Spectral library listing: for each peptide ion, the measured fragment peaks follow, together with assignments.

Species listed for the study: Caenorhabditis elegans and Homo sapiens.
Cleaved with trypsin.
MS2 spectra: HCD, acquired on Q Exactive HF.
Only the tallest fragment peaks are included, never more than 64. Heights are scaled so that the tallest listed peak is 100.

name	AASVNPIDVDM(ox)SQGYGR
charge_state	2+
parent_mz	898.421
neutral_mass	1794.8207
#|Ion m/z|Abundance %|label
1|129.103|11|
2|136.076|18|imm. Y
3|141.066|11|
4|143.082|26|b2
5|147.113|10|
6|159.113|26|internal SV-CO
7|169.133|11|
8|175.119|13|y1
9|183.149|28|internal PI-CO
10|185.092|9|
11|186.088|10|internal QG
12|187.108|23|internal SV
13|197.129|11|
14|211.144|10|internal PI
15|212.103|53|b3-H2O
16|214.118|9|internal VN
17|230.114|43|b3
18|232.141|16|y2
19|235.083|27|
20|240.134|13|
21|252.109|36|
22|255.144|10|
23|272.171|29|
24|282.108|8|
25|283.140|31|internal SVN-H2O
26|283.177|21|
27|301.151|18|internal SVN
28|301.187|12|
29|302.713|9|
30|309.117|8|
31|311.171|41|b4-H2O
32|325.187|11|internal NPI
33|326.173|13|internal PID
34|378.181|13|y3-NH3
35|380.191|12|
36|381.175|11|
37|398.201|13|internal SVNP
38|426.198|14|b5-NH3
39|440.215|12|internal NPID
40|443.224|10|b5
41|452.225|17|y4
42|485.223|8|
43|580.283|11|y5
44|616.815|9|
45|645.312|9|y12-CH4SO²⁺
46|667.320|11|y6
47|677.307|26|y12²⁺
48|716.373|10|
49|750.356|22|y7-CH4SO
50|790.414|9|
51|814.353|20|y7
52|865.381|22|y8-CH4SO
53|876.737|9|
54|929.385|33|y8
55|964.447|23|y9-CH4SO
56|1028.446|25|y9
57|1079.470|37|y10-CH4SO
58|1143.473|47|y10
59|1256.555|12|y11
60|1289.614|100|y12-CH4SO
61|1335.607|8|y12-H2O
62|1353.609|78|y12
63|1403.672|38|
64|1467.642|24|y13
P(correct): 99%

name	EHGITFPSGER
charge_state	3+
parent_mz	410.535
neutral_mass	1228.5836
#|Ion m/z|Abundance %|label
1|86.097|31|imm. L/I
2|102.055|3|a1
3|110.072|15|imm. H
4|112.087|3|imm. R-NH3
5|115.087|2|
6|116.071|2|
7|120.081|100|imm. F
8|129.102|3|
9|136.076|4|
10|143.118|3|
11|147.113|4|
12|157.097|3|internal PS-CO
13|158.092|4|y1-NH3
14|166.061|2|
15|173.129|2|
16|175.119|17|y1
17|185.092|4|internal PS
18|187.071|2|internal GE
19|195.088|3|internal HG
20|215.139|7|internal IT
21|221.103|6|
22|221.128|2|
23|226.154|2|
24|239.114|2|a2
25|243.134|2|
26|244.166|14|
27|246.631|3|
28|249.098|13|b2-H2O
29|256.139|2|
30|260.631|2|b5-H2O²⁺
31|267.109|19|b2
32|272.163|3|internal GIT
33|273.137|31|y5²⁺
34|300.155|2|
35|306.119|8|b3-H2O
36|308.171|2|internal HGI
37|312.166|2|
38|324.130|16|b3
39|326.145|2|
40|329.193|2|
41|361.183|11|y3
42|391.209|10|
43|407.228|4|
44|419.202|4|b4-H2O
45|426.177|3|
46|430.203|2|y4-H2O
47|431.188|3|y4-NH3
48|437.214|8|b4
49|448.215|42|y4
50|458.200|8|
51|476.259|3|
52|485.224|2|
53|497.246|2|
54|502.242|9|
55|520.252|14|b5-H2O
56|527.258|11|y5-H2O
57|528.246|5|b10²⁺
58|538.262|8|b5
59|539.255|2|
60|545.268|38|y5
61|577.323|6|
62|667.321|2|b6-H2O
63|685.333|4|b6
64|706.379|5|
P(correct): 99%

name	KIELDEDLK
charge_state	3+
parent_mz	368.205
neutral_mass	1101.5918
#|Ion m/z|Abundance %|label
1|84.045|19|imm. E-H2O
2|84.081|58|imm. K-NH3
3|86.097|100|imm. L/I
4|88.040|23|imm. D
5|101.072|7|
6|101.108|8|a1
7|102.055|18|imm. E
8|110.072|30|
9|120.081|26|
10|129.066|5|
11|129.102|60|y1-H2O
12|130.087|28|y1-NH3
13|132.102|6|
14|136.076|14|
15|143.118|44|
16|147.113|43|y1
17|153.102|6|
18|157.134|4|
19|164.082|4|
20|171.113|8|
21|173.129|3|
22|175.119|14|
23|183.113|4|
24|183.149|15|
25|187.144|4|
26|195.113|4|
27|197.128|10|
28|197.164|8|
29|201.124|9|
30|211.144|4|
31|213.124|8|
32|217.082|3|
33|218.150|4|
34|224.176|4|b2-H2O
35|225.123|3|
36|229.118|3|
37|234.146|7|b4-NH3²⁺
38|242.150|3|
39|242.187|7|b2
40|243.134|4|
41|244.166|5|
42|245.076|7|
43|260.197|27|y2
44|269.139|6|
45|290.161|4|
46|297.134|5|
47|308.171|7|
48|325.223|4|
49|353.218|8|b3-H2O
50|360.105|7|internal DED
51|361.161|8|
52|371.230|14|b3
53|375.223|6|y3
54|399.211|3|
55|438.308|3|
56|447.254|5|
57|472.249|4|
58|475.247|5|
59|484.312|4|b4
60|486.257|7|y4-H2O
61|504.266|7|y4
62|512.297|3|
63|619.293|5|y5
64|627.323|8|
P(correct): 99%

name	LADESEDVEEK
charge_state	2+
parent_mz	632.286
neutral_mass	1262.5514
#|Ion m/z|Abundance %|label
1|100.077|16|
2|101.072|26|
3|102.055|27|imm. E
4|110.072|72|
5|120.081|25|
6|128.071|14|
7|128.083|20|
8|129.067|15|
9|129.102|88|y1-H2O
10|130.087|42|y1-NH3
11|133.062|19|
12|136.076|35|
13|143.082|21|
14|147.113|100|y1
15|152.071|12|
16|157.134|54|a2
17|158.093|11|
18|159.077|21|
19|159.114|12|
20|169.098|11|
21|175.119|39|
22|183.113|11|
23|185.094|14|
24|185.129|58|b2
25|185.165|30|
26|187.072|36|
27|187.109|19|
28|200.141|13|
29|201.123|32|
30|203.103|11|
31|204.135|31|
32|210.057|12|
33|213.088|17|
34|215.140|15|
35|218.150|20|
36|223.108|32|
37|226.120|12|
38|228.136|15|
39|229.120|17|
40|240.099|14|
41|240.136|13|
42|242.151|17|
43|243.098|13|
44|245.078|12|
45|256.167|15|
46|258.110|26|
47|258.146|25|y2-H2O
48|260.199|13|
49|262.142|16|
50|267.117|16|
51|276.066|12|
52|300.154|27|b3
53|302.098|23|
54|315.170|13|
55|333.193|14|
56|371.197|13|
57|387.187|26|y3-H2O
58|446.277|19|
59|524.225|11|
60|588.307|27|
61|614.350|16|
62|835.378|15|y7
63|1079.430|20|y9
64|1150.488|16|y10
P(correct): 99%